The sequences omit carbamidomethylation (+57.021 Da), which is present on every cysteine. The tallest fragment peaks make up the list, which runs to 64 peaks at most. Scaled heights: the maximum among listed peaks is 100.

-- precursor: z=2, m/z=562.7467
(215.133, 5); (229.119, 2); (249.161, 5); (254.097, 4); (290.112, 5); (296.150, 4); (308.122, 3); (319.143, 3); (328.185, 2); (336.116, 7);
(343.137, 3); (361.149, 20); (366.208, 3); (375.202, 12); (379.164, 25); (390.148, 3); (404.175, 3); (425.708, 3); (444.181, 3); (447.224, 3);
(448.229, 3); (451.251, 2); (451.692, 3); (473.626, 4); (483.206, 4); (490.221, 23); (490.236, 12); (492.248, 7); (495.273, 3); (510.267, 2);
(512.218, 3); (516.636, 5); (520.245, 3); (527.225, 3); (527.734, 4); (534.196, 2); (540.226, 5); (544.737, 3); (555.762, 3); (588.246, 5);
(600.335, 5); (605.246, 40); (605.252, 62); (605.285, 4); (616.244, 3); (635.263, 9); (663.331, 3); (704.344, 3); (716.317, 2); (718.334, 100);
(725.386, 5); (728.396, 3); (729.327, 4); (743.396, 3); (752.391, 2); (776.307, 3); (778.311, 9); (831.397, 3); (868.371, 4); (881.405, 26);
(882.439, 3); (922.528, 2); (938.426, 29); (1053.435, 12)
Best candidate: ADGYIDDAER
Posterior probability: 0.99
Mass error: +0.6 ppm
Share of listed intensity explained: 52%
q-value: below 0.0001
Protein match: Tellurite resistance TerB family protein (BruAb1_0886, Q57DN3)
Residues: 135-144
Organism: Brucella abortus
Annotated peaks:
(215.133, 5) = n/a; (229.119, 2) = int. ID; (249.161, 5) = n/a; (254.097, 4) = n/a; (290.112, 5) = n/a; (296.150, 4) = n/a; (308.122, 3) = n/a; (319.143, 3) = n/a; (328.185, 2) = n/a; (336.116, 7) = int. DGY;
(343.137, 3) = n/a; (361.149, 20) = n/a; (366.208, 3) = n/a; (375.202, 12) = y3+; (379.164, 25) = n/a; (390.148, 3) = n/a; (404.175, 3) = n/a; (425.708, 3) = n/a; (444.181, 3) = n/a; (447.224, 3) = n/a;
(448.229, 3) = n/a; (451.251, 2) = n/a; (451.692, 3) = n/a; (473.626, 4) = n/a; (483.206, 4) = n/a; (490.221, 23) = y4+; (490.236, 12) = n/a; (492.248, 7) = n/a; (495.273, 3) = n/a; (510.267, 2) = n/a;
(512.218, 3) = n/a; (516.636, 5) = n/a; (520.245, 3) = b5+; (527.225, 3) = y9++; (527.734, 4) = n/a; (534.196, 2) = n/a; (540.226, 5) = n/a; (544.737, 3) = n/a; (555.762, 3) = n/a; (588.246, 5) = n/a;
(600.335, 5) = n/a; (605.246, 40) = n/a; (605.252, 62) = y5+; (605.285, 4) = n/a; (616.244, 3) = n/a; (635.263, 9) = b6+; (663.331, 3) = n/a; (704.344, 3) = n/a; (716.317, 2) = n/a; (718.334, 100) = y6+;
(725.386, 5) = n/a; (728.396, 3) = n/a; (729.327, 4) = n/a; (743.396, 3) = n/a; (752.391, 2) = n/a; (776.307, 3) = n/a; (778.311, 9) = n/a; (831.397, 3) = n/a; (868.371, 4) = n/a; (881.405, 26) = y7+;
(882.439, 3) = n/a; (922.528, 2) = n/a; (938.426, 29) = y8+; (1053.435, 12) = y9+

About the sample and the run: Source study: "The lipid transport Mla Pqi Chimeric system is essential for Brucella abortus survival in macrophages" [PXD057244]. organism=Brucella abortus. Experimental condition: material: cell lysate; extract: Strep-tag affinity pull-down of MpcA (MagStrep XT beads). The enzyme used for digestion was trypsin. Which instrument? timsTOF Pro.